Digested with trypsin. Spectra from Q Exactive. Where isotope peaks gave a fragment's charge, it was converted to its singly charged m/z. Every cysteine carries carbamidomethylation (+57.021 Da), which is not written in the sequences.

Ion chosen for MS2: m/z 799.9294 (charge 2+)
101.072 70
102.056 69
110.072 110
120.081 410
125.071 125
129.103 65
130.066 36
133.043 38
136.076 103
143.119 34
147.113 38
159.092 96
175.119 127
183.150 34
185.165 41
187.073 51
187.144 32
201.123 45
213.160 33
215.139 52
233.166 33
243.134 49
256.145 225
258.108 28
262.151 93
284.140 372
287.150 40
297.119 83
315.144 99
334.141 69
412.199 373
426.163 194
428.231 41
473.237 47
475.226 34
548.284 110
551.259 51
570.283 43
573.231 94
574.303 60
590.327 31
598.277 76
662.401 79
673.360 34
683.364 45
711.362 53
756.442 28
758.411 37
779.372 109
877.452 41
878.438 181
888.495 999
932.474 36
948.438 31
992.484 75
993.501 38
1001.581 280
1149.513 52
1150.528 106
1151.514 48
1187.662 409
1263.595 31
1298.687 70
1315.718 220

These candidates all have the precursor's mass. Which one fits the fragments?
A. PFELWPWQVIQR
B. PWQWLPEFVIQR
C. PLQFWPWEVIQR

B, peptide PWQWLPEFVIQR.

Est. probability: 99%
Labelled peaks:
101.072 → immonium Q
102.056 → immonium E
120.081 → immonium F
159.092 → immonium W
175.119 → y1
185.165 → VI-28 internal
213.160 → VI internal
256.145 → a2
284.140 → b2
287.150 → WQ-28 internal
315.144 → WQ internal
412.199 → b3
428.231 → QWL internal
473.237 → PEFV internal
570.283 → a4
598.277 → b4
662.401 → y5
683.364 → a5
711.362 → b5
888.495 → y7
1001.581 → y8
1187.662 → y9
1298.687 → y10-17
1315.718 → y10